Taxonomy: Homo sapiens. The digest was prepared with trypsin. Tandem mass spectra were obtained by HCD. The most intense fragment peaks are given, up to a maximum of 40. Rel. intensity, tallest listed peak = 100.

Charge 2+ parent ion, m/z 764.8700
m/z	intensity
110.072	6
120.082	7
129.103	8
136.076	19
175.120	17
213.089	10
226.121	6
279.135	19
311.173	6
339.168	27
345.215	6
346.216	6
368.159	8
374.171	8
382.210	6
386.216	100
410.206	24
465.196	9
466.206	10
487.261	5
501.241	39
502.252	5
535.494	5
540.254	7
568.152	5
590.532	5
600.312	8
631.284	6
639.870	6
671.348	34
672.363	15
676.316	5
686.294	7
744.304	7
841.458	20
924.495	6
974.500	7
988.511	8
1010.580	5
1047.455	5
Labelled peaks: y1 at 175.12 | int DP at 213.09 | b3-H2O at 339.17 | y3 at 386.22 | b4-H2O at 410.21 | y4 at 501.24 | y5 at 600.31 | y6 at 671.35 | y8 at 841.46
Top hit: Q[Deamidated]NLAEMGLAVDPNR - 70% or QN[Deamidated]LAEMGLAVDPNR - 15%
Protein: Nucleolar protein 16 (NOP16, Q9Y3C1)
Protein positions: 51-64